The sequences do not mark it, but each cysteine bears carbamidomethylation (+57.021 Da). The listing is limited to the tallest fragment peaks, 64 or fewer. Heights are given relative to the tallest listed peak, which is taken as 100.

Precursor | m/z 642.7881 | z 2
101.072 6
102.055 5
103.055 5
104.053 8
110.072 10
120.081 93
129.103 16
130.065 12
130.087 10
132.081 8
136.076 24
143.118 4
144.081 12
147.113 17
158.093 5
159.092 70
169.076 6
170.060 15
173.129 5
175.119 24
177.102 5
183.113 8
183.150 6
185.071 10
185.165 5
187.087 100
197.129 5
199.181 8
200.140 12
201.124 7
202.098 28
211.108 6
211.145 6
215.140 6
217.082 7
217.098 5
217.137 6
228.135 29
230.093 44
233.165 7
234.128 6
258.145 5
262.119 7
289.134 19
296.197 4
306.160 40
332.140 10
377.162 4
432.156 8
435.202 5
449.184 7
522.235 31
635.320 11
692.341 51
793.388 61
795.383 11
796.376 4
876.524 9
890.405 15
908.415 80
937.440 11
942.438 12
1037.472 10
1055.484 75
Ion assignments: y1 175.12 | y2 306.16 | y3 435.20 | y4 522.24 | y5 635.32 | y6 692.34 | y7 793.39 | y8 908.42 | y9 1055.48 | b1 230.09 | b2 377.16 | y1-NH3 158.09 | y2-NH3 289.13 | y8-H2O 890.41 | y9-H2O 1037.47 | a1 202.10 | internal LS-CO 173.13 | internal LS-H2O 183.11 | internal LS 201.12 | internal DT 217.08 | internal GLS 258.15 | E immonium 102.06 | M immonium 104.05 | F immonium 120.08 | W immonium 159.09
Ranked matches: {"(carb)-WFDTGLSEMR": 0.99}
Chemical formula: C56H81N15O18S
Calculated monoisotopic mass: 1283.5605 Da
Precursor error: +0.9 ppm
Explained intensity: 61%
Protein: Alpha-crystallin B chain (CRYAB, P02511)
Neutral mass: 1283.562 Da

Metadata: Sampled organism(s): Homo sapiens. Sample details: material: kidney tissue; method: LC-MS/MS, Q Exactive HF. Fragmentation was done with HCD.